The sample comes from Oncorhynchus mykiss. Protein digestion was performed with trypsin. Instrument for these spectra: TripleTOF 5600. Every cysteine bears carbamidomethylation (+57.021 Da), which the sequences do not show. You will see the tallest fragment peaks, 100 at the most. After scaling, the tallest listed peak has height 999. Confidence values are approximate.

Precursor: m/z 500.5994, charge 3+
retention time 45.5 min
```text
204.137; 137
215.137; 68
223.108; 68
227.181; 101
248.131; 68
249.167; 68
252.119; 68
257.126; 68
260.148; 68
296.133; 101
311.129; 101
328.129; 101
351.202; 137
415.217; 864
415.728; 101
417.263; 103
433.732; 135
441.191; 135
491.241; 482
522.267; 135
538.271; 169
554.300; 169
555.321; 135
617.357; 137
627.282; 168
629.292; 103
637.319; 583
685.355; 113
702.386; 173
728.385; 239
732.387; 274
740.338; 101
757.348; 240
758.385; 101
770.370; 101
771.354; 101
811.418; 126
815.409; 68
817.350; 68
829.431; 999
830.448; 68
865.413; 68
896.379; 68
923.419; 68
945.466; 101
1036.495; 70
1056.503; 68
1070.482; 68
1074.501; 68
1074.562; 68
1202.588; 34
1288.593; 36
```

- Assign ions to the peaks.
  204.14: y2 +GK; 351.20: y3 +F; 702.39: y6 +HTI; 830.45: y7 +Q; 415.73: y7++; 945.47: y8 +D; 1074.50: y9 +E; 1202.59: y10 +Q; 637.32: y11++ +A; 555.32: b5; 1036.50: b9; 685.36: y6-NH3; 1056.50: y9-H2O

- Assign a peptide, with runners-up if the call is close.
  LLAQEDQHTIFGK
Conf.: 0.99

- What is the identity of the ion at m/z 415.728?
  m/z 415.728, ion y7++, the last 7 residues (QHTIFGK), charge 2+.